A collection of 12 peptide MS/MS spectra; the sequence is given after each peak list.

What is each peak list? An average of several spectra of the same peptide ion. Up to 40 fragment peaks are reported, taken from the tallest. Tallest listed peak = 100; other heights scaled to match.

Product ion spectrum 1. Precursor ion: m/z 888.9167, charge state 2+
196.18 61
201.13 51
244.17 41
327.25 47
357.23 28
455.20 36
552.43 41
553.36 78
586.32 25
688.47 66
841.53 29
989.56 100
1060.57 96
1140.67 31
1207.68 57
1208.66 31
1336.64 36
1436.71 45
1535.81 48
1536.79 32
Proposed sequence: QIVNDFAAYAETC(cam)FK
How sure: 0.90
Theoretical neutral mass: 1775.8189 Da
Labelled peaks: 455.20 is b4, 552.43 is b5-H2O, 553.36 is b5-NH3, 841.53 is b8-H2O, 989.56 is y8, 1060.57 is y9, 1207.68 is y10, 1208.66 is y10 13C, 1436.71 is y12, 1535.81 is y13, 1536.79 is y13 13C

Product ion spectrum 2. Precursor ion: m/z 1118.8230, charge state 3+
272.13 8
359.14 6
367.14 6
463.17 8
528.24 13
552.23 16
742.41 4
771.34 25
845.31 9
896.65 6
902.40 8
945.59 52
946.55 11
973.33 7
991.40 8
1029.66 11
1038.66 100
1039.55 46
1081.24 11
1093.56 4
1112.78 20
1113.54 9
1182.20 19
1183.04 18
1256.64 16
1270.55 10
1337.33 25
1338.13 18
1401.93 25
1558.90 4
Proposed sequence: LDHDAEYFTADWPHDN(deam)RPC(cam)SFSVYAPSR
How sure: 0.90
Theoretical neutral mass: 3353.4472 Da
Labelled peaks: 359.14 is y3, 463.17 is b4-H2O, 552.23 is b5, 771.34 is y13²⁺, 945.59 is y16²⁺, 973.33 is b8-H2O, 991.40 is b8, 1038.66 is y17²⁺, 1081.24 is y27³⁺, 1112.78 is prec-H2O³⁺, 1270.55 is y11, 1337.33 is y22²⁺, 1401.93 is y23²⁺

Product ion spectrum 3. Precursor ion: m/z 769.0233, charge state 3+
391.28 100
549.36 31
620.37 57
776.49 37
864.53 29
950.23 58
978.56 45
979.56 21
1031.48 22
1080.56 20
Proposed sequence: LPPPPPS(ph)PVS(ph)PTDSGVAASPFK
How sure: 0.85
Theoretical neutral mass: 2304.0480 Da
Labelled peaks: 391.28 is y3, 549.36 is y5, 620.37 is y6, 776.49 is y8, 864.53 is b9-H3PO4, 978.56 is y10, 979.56 is y10 13C, 1031.48 is b10-H3PO4 or b21-H3PO4²⁺

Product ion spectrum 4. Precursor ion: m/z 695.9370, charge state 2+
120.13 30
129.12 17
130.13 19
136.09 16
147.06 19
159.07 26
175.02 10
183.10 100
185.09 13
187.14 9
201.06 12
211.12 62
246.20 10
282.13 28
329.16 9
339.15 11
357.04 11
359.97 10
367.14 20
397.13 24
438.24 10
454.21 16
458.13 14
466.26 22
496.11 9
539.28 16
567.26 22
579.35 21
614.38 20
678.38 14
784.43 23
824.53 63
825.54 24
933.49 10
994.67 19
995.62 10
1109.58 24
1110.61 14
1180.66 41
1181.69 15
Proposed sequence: PLAN(deam)GIPIGVVLVK
How sure: 0.99
Theoretical neutral mass: 1389.8595 Da
Labelled peaks: 129.12 is y1-H2O, 130.13 is y1-NH3, 147.06 is y1, 183.10 is a2, 211.12 is b2, 246.20 is y2, 282.13 is b3, 397.13 is b4, 454.21 is b5, 539.28 is a6, 567.26 is b6, 614.38 is y6, 824.53 is y8, 825.54 is y8 13C, 933.49 is b10, 994.67 is y10, 995.62 is y10 13C, 1109.58 is y11, 1110.61 is y11 13C, 1180.66 is y12, 1181.69 is y12 13C

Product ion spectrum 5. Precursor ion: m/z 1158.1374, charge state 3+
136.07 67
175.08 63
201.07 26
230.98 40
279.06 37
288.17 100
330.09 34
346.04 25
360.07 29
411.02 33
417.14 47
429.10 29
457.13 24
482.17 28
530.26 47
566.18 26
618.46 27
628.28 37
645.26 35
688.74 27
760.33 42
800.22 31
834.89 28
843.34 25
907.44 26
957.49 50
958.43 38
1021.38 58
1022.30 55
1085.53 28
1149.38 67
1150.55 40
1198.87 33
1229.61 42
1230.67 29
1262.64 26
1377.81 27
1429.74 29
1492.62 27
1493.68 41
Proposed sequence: QLADAEGDEDDDDDYDVVDDLQNM(ox)DDLELR
How sure: 0.90
Theoretical neutral mass: 3471.3904 Da
Labelled peaks: 136.07 is imm. Y, 175.08 is y1, 288.17 is y2, 417.14 is y3, 482.17 is b5-NH3, 530.26 is y4, 628.28 is b6, 645.26 is y5, 760.33 is y6, 800.22 is b8, 907.44 is y7, 1021.38 is y8, 1149.38 is y9, 1150.55 is y9 13C, 1262.64 is y10, 1492.62 is y12

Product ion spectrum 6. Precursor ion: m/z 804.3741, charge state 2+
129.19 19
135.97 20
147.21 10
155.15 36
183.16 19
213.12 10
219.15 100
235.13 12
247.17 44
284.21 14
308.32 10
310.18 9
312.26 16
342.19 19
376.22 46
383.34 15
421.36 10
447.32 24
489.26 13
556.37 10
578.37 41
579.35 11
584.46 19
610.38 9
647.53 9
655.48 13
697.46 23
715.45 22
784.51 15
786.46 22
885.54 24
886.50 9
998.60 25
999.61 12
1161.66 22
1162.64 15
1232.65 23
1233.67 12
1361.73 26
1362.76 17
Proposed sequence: M(ox)VEAYLVAHPDEFA
How sure: 0.99
Theoretical neutral mass: 1606.7337 Da
Labelled peaks: 219.15 is a2, 247.17 is b2, 376.22 is b3, 447.32 is b4, 578.37 is y5, 579.35 is y5 13C, 610.38 is b5, 697.46 is y6-H2O, 715.45 is y6, 786.46 is y7, 885.54 is y8, 886.50 is y8 13C, 998.60 is y9, 999.61 is y9 13C, 1161.66 is y10, 1162.64 is y10 13C, 1232.65 is y11, 1233.67 is y11 13C, 1361.73 is y12, 1362.76 is y12 13C

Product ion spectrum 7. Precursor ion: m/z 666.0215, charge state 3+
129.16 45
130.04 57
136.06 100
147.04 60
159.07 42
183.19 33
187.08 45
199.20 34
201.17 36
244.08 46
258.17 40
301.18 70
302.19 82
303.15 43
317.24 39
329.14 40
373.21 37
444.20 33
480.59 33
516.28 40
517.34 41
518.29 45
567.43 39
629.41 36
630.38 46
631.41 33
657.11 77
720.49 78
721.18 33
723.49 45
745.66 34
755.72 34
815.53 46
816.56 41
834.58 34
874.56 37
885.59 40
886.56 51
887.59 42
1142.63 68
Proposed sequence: LDQEAPTVYQQGVHIGIK
How sure: 0.90
Theoretical neutral mass: 1995.0425 Da
Labelled peaks: 129.16 is y1-H2O, 136.06 is imm. Y, 147.04 is y1, 201.17 is a2, 317.24 is y3, 329.14 is a3, 567.43 is y5, 720.49 is y13²⁺, 723.49 is y7, 1142.63 is y10

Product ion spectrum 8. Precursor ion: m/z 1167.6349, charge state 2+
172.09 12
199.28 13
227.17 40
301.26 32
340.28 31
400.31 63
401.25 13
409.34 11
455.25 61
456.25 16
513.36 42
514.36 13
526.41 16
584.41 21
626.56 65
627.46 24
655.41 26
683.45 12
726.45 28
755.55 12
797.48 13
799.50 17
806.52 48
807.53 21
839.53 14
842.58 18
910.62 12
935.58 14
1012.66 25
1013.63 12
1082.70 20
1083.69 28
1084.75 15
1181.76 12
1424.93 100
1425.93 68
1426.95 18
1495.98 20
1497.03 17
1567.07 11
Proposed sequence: LAPELDEAAPMLAGLSEPIVVAK
How sure: 0.90
Theoretical neutral mass: 2333.2552 Da
Labelled peaks: 626.56 is y6, 627.46 is y6 13C, 755.55 is y7, 839.53 is b8, 842.58 is y8, 910.62 is b9, 1012.66 is y10, 1013.63 is y10 13C, 1083.69 is y11, 1084.75 is y11 13C, 1424.93 is y14, 1425.93 is y14 13C, 1495.98 is y15, 1497.03 is y15 13C, 1567.07 is y16

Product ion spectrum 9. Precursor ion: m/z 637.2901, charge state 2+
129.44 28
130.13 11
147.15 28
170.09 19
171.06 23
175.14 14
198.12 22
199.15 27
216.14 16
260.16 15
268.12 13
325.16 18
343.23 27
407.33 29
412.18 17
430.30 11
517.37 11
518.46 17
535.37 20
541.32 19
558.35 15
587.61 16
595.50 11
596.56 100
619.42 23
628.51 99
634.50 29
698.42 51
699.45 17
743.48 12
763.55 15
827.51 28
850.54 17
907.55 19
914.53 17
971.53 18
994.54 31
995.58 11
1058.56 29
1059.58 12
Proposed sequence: QSSGSEYQM(ox)LK
How sure: 0.99
Theoretical neutral mass: 1272.5656 Da
Labelled peaks: 130.13 is y1-NH3, 147.15 is y1, 198.12 is b2-H2O, 199.15 is b2-NH3, 216.14 is b2, 260.16 is y2, 343.23 is b4-NH3, 407.33 is y3, 430.30 is b5-NH3, 517.37 is y4-H2O, 535.37 is y4, 558.35 is b6-H2O, 628.51 is prec-H2O²⁺, 698.42 is y5, 699.45 is y5 13C, 827.51 is y6, 914.53 is y7, 971.53 is y8, 1058.56 is y9, 1059.58 is y9 13C

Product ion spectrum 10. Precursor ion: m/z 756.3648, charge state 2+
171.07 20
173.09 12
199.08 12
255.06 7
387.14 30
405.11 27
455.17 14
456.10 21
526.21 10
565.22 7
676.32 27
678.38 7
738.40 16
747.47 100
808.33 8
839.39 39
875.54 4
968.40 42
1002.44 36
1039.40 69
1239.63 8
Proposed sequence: QSGSLAEYTAVEEK
How sure: 0.90
Theoretical neutral mass: 1510.7151 Da
Labelled peaks: 199.08 is b2-NH3, 255.06 is b3-H2O, 387.14 is y3-H2O, 405.11 is y3, 455.17 is b5-H2O, 456.10 is b5-NH3, 526.21 is b6-H2O, 676.32 is y6, 747.47 is prec-H2O²⁺, 808.33 is a8, 839.39 is y7, 968.40 is y8, 1039.40 is y9, 1239.63 is y11

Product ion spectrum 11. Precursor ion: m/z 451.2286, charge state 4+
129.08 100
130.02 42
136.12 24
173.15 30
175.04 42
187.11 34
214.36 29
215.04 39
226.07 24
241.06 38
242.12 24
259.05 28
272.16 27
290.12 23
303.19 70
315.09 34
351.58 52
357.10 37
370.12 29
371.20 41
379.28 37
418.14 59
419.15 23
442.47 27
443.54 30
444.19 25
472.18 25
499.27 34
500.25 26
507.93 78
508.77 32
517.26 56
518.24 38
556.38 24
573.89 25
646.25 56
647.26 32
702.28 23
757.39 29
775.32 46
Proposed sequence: LKDVEANQEEEVDRK
How sure: 0.99
Theoretical neutral mass: 1800.8854 Da
Labelled peaks: 259.05 is y4²⁺, 303.19 is y2, 357.10 is b3, 418.14 is y3, 419.15 is y3 13C, 517.26 is y4, 573.89 is y9²⁺, 646.25 is y5, 757.39 is y6-H2O, 775.32 is y6

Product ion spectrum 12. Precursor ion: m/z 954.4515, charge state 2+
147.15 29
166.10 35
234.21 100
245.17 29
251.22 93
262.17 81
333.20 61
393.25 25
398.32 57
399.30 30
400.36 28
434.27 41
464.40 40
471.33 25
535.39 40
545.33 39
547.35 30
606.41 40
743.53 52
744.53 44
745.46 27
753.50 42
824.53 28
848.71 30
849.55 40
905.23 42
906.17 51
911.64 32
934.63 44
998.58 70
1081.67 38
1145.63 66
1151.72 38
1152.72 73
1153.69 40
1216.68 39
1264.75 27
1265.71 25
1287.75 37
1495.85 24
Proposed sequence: NFASNSAAFSSAFAAAM(ox)VK
How sure: 0.99
Theoretical neutral mass: 1906.8883 Da
Labelled peaks: 147.15 is y1, 234.21 is a2, 245.17 is b2-NH3, 262.17 is b2, 333.20 is b3, 393.25 is y3, 464.40 is y4, 535.39 is y5, 606.41 is y6, 753.50 is y7, 824.53 is y8, 911.64 is y9, 998.58 is y10, 1145.63 is y11, 1216.68 is y12, 1287.75 is y13

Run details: The sample under study is from Zea mays. The spectra were recorded with HCD fragmentation. Expect fragment mass errors of up to 0.5 m/z.